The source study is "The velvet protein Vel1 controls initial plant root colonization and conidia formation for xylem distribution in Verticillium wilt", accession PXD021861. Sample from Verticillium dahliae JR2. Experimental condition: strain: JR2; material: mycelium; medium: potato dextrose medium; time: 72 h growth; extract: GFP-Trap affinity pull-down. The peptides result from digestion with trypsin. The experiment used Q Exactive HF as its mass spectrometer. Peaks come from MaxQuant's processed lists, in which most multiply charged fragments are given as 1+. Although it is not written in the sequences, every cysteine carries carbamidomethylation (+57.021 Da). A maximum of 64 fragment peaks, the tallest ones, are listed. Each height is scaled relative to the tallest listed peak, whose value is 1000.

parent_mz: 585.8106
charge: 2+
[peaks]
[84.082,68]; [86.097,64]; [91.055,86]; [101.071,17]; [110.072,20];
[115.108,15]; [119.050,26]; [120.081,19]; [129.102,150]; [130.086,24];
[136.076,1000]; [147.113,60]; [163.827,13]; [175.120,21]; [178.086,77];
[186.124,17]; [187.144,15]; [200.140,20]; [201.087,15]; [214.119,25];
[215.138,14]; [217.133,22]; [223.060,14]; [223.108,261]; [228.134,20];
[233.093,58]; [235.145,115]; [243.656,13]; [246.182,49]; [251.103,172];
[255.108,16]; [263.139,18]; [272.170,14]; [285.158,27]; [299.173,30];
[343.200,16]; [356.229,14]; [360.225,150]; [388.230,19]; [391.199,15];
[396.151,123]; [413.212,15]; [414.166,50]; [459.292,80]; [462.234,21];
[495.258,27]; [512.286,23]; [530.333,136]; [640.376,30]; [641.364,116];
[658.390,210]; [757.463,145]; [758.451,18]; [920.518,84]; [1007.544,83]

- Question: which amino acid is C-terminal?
  Lysine (K)

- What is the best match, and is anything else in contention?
  YSYVQAVNVK
Posterior probability: 99%
Also possible: none in contention

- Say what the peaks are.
  147.113  y1
246.182  y2
360.225  y3
459.292  y4
530.333  y5
658.390  y6
757.463  y7
920.518  y8
1007.544  y9
251.103  b2
414.166  b3
129.102  y1-H2O
130.086  y1-NH3
343.200  y3-NH3
641.364  y6-NH3
233.093  b2-H2O
396.151  b3-H2O
223.108  a2
186.124  internal VN-CO
200.140  internal VQ-CO
214.119  internal VN
228.134  internal VQ
235.145  internal YV-CO
263.139  internal YV
285.158  internal AVN
299.173  internal VQA
391.199  internal YVQ
413.212  internal QAVN
462.234  internal YVQA
84.082  imm. K-NH3
101.071  imm. Q
136.076  imm. Y